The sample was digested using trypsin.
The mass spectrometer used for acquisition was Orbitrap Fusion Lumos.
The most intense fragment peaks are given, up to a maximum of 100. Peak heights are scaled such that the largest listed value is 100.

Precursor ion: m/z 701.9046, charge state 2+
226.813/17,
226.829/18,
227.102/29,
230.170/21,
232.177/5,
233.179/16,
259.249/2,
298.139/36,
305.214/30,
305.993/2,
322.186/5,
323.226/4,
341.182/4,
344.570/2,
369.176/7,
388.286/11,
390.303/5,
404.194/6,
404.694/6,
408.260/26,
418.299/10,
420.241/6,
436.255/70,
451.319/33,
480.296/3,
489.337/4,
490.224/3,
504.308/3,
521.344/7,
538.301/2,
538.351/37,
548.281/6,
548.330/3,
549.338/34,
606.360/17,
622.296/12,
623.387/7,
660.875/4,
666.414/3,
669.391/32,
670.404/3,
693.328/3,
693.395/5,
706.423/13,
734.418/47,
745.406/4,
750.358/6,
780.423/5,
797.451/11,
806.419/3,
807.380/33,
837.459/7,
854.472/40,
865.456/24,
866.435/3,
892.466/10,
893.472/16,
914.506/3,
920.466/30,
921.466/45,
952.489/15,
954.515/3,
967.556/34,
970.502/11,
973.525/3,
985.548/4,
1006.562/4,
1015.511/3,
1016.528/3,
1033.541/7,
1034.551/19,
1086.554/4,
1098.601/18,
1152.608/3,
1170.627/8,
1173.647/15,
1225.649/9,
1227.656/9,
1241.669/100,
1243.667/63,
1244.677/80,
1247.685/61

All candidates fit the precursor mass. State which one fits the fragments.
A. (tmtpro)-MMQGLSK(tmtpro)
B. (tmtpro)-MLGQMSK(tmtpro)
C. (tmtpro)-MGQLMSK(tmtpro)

Selected: B, (tmtpro)-MLGQMSK(tmtpro).

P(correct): 99%
Peak identities: {"305.21": "whole tag", "408.26": "a1", "436.26": "b1", "451.32": "y1", "521.34": "a2", "538.35": "y2", "549.34": "b2", "606.36": "b3", "669.39": "y3", "693.40": "precursor-NH3^2+", "706.42": "a4", "734.42": "b4", "780.42": "y4-NH3", "797.45": "y4", "837.46": "a5", "854.47": "y5", "865.46": "b5", "952.49": "b6", "967.56": "y6"}